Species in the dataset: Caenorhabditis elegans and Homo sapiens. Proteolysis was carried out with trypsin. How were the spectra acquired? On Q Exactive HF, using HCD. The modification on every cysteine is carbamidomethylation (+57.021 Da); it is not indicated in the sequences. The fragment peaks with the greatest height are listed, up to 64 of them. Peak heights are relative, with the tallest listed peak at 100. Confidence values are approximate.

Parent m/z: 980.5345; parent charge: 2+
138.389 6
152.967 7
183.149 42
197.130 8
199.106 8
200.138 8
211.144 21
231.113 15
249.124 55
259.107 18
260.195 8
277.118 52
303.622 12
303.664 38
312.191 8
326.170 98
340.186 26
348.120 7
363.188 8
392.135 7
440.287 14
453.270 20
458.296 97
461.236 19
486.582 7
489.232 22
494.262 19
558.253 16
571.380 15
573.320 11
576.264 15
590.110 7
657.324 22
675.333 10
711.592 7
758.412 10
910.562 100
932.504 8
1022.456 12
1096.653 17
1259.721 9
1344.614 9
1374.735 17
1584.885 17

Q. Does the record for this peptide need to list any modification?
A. Modifications to report: none.

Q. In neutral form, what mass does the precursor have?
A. 1959.054 Da; that is (m/z − 1.00728) times 2.

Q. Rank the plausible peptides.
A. EFVPLDYSVPIEIPTIK (prob. 99%)

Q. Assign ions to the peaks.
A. int PL-CO at 183.149 | int PT at 199.106 | int PL at 211.144 | a2 at 249.124 | b2-H2O at 259.107 | y2 at 260.195 | b2 at 277.118 | int IPT at 312.191 | int PLD at 326.170 | int PIE at 340.186 | y4-H2O at 440.287 | int PIEI at 453.270 | y4 at 458.296 | int PLDY at 489.232 | y5 at 571.380 | int PLDYS at 576.264 | int PLDYSV at 675.333 | y8 at 910.562 | y10 at 1096.653 | y11 at 1259.721 | y12 at 1374.735 | y14 at 1584.885

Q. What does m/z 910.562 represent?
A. mz=910.562; ion=y8; description=the last 8 residues (PIEIPTIK), charge 1+